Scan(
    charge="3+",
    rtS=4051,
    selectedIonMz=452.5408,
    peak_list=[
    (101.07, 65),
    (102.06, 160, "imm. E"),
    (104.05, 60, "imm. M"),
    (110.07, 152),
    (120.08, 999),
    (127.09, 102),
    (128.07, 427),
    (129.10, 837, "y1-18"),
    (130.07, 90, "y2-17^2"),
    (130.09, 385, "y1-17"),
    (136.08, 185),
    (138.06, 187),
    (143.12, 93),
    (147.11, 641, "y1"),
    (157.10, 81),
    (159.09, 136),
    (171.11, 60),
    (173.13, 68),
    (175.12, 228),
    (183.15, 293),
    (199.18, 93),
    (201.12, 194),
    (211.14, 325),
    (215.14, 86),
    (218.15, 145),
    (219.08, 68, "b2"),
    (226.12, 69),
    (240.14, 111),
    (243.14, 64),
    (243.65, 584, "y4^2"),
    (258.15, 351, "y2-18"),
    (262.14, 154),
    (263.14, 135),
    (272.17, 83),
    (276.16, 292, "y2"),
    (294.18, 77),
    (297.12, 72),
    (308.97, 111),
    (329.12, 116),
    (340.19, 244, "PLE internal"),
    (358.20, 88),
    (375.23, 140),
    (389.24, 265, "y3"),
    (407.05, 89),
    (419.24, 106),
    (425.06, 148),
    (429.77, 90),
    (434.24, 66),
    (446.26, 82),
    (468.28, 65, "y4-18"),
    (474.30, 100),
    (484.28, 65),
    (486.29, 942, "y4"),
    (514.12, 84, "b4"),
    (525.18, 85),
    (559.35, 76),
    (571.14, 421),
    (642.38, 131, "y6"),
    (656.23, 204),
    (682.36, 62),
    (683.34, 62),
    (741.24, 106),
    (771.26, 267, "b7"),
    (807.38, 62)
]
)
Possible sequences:
1. AM[+15.9949]LESIGVPLEK plus an iron(III) ion in place of three protons (+52.911 Da), site not determined (90%)
Protein match: Tyrosine--tRNA ligase, cytoplasmic (YARS1, P54577); Location: 103-114; Protein's organism: Homo sapiens; Measured neutral mass: 1354.601 Da

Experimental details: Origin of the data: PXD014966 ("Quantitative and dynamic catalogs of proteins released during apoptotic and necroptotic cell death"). Species sampled: Homo sapiens. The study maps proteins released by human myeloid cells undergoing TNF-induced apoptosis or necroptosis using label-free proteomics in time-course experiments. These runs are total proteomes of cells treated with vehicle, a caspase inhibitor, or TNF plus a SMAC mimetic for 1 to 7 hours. The sample: time: 3 h; method: label-free. Cleaved with trypsin. Fragmentation = HCD.